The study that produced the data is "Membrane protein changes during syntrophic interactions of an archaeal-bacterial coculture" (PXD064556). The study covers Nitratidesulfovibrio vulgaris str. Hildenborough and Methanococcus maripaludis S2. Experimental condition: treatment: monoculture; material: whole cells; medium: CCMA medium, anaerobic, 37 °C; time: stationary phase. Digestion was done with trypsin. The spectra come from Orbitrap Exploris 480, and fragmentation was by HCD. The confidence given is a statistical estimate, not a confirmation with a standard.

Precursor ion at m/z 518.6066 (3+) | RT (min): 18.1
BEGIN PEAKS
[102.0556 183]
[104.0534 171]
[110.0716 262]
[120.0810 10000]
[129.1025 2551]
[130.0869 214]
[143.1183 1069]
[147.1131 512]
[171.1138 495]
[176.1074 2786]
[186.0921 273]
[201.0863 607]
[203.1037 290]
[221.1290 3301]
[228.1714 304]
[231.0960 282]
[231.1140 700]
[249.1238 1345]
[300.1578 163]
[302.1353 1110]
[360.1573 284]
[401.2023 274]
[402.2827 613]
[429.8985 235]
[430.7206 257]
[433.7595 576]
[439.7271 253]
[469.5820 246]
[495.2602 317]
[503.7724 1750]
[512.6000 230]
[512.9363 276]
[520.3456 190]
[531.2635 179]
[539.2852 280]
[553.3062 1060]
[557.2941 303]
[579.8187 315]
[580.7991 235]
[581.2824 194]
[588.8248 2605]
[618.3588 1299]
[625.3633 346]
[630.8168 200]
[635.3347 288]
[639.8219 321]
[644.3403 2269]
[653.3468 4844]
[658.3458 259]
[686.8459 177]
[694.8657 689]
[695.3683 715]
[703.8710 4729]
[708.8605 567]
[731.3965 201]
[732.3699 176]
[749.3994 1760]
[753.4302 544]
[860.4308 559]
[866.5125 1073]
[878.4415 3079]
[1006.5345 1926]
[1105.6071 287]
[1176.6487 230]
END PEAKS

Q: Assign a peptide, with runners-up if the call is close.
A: FTEAVKEMTDRVK (confidence 99%)

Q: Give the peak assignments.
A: imm. E (102.0556); imm. M (104.0534); imm. F (120.0810); y1-H2O (129.1025); y1-NH3 (130.0869); internal AV-CO (143.1183); y1 (147.1131); internal AV (171.1138); internal EA (201.0863); internal TE-CO (203.1037); a2 (221.1290); y2-H2O (228.1714); internal TE (231.0960); b2-H2O (231.1140); b2 (249.1238); internal EAV (300.1578); internal TEA (302.1353); b3-H2O (360.1573); internal TEAV (401.2023); y3 (402.2827); y7-H2O^2+ (430.7206); y7^2+ (439.7271); y12^3+ (469.5820); y8-NH3^2+ (495.2602); y8^2+ (503.7724); precursor-H2O^3+ (512.6000); precursor-H2O^3+ isotope (512.9363); y9^2+ (553.3062); y10-H2O^2+ (579.8187); y10^2+ (588.8248); y5 (618.3588); y11-H2O^2+ (644.3403); y11^2+ (653.3468); y12-H2O^2+ (694.8657); y12-H2O^2+ isotope (695.3683); y12^2+ (703.8710); y6-NH3 (732.3699); y6 (749.3994); y7-H2O (860.4308); y7 (878.4415); y8 (1006.5345); y9 (1105.6071); y10 (1176.6487)